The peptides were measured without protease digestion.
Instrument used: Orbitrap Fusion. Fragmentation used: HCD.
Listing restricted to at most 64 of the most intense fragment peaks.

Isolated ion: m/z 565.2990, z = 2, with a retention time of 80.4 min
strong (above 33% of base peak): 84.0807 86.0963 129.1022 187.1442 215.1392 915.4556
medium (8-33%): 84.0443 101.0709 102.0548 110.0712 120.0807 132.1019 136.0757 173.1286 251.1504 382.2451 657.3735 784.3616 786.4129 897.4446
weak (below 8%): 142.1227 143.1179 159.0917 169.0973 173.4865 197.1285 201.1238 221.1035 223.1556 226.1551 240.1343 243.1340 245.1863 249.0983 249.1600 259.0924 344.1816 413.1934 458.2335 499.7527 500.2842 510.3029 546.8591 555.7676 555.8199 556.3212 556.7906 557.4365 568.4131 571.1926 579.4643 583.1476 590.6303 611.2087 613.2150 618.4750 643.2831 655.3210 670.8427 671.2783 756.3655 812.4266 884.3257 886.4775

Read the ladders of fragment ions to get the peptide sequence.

Precursor m/z 565.2990 at 2+ works out to 1128.583 Da neutral mass.

Reading from the C-terminal end, the y series starts at water plus a proton (19.018):
y1 132.1019: +113.0841 = L/I
y2 245.1863: +113.0844 = L/I
y3 382.2451: +137.0588 = H
y4 510.3029: +128.0578 = Q
y5 657.3735: +147.0706 = F
y6 786.4129: +129.0394 = E
y7 915.4556: +129.0427 = E
Last y -> MH+ (whole peptide): 214.14 = maybe L/I + T; order not shown

Here is the b series, read from the N-terminus and starting from a proton (1.007):
b2 215.1392: +214.1319 = maybe L/I + T; order not shown
b3 344.1816: +129.0424 = E

Result: <gap 214.1319>EEFQHLL, incomplete where a mass is shown. L = Leu or Ile.

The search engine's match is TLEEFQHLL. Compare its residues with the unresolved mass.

The gap of 214.1319 is TL, calculated 214.132.
Its calculated mass is 1128.582 Da, and the precursor gives 1128.583.

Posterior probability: 99%
Identified fragments: {"84.0443": "Imm-E-H2O", "86.0963": "Imm-L/I", "101.0709": "Imm-Q", "102.0548": "Imm-E", "110.0712": "Imm-H", "120.0807": "Imm-F", "132.1019": "y1", "187.1442": "a2", "197.1285": "b2-H2O", "215.1392": "b2", "223.1556": "int HL-CO", "243.1340": "int LE", "245.1863": "y2", "251.1504": "int HL", "259.0924": "int EE", "344.1816": "b3", "382.2451": "y3", "413.1934": "int FQH", "458.2335": "y7^2", "499.7527": "b8^2", "510.3029": "y4", "556.7906": "precursor-NH3^2", "657.3735": "y5", "786.4129": "y6", "897.4446": "y7-H2O", "915.4556": "y7"}